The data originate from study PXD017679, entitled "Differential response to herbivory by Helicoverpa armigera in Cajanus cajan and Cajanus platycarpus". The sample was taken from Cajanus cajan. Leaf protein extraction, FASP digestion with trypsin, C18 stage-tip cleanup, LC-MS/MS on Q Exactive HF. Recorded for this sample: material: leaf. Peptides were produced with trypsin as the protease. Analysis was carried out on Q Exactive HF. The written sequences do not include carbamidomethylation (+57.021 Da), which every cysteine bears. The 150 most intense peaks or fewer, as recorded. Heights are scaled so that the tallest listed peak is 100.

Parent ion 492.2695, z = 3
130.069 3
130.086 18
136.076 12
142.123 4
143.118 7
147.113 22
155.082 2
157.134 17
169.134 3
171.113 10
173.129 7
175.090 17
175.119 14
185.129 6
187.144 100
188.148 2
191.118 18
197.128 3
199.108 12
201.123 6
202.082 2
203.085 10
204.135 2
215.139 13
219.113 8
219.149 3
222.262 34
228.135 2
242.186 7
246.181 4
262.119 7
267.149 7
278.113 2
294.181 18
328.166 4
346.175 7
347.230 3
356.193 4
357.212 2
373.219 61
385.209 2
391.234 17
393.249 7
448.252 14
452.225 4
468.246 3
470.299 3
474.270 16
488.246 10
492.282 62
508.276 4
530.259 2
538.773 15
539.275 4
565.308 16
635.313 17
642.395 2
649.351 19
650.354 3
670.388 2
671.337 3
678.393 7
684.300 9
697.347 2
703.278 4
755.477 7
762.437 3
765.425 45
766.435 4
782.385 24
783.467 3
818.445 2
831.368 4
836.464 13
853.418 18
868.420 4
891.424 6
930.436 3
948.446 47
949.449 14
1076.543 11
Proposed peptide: TLALKGGYYDFVK, probability 99%
Formula: C71H107N15O19; Theoretical neutral mass: 1473.7868 Da; Precursor error: -0.1 ppm; Share of listed intensity explained: 31%; Bonds covered: 9 of 12; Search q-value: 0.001; Source protein: Carbonic anhydrase (KK1_039389, A0A151R9U9); Location: 299-311; Protein's organism: Cajanus cajan; Neutral mass: 1473.787 Da; Cleavage: one end was not made by the enzyme; Residues whose order the peaks leave open: T1-L2, A3-L4, G7-Y8
Fragment matches:
y1-NH3: 130.09
Y immonium: 136.08
y1: 147.11
a2: 187.14
a2 13C: 188.15
y3²⁺: 197.13
b2: 215.14
y2: 246.18
internal-GGY: 278.11
y3: 393.25
y4: 508.28
y9-NH3²⁺: 530.26
y9²⁺: 538.77
y9²⁺ 13C: 539.28
y5: 671.34
y7: 891.42
y8-H2O: 930.44
y8: 948.45
y8 13C: 949.45
y9: 1076.54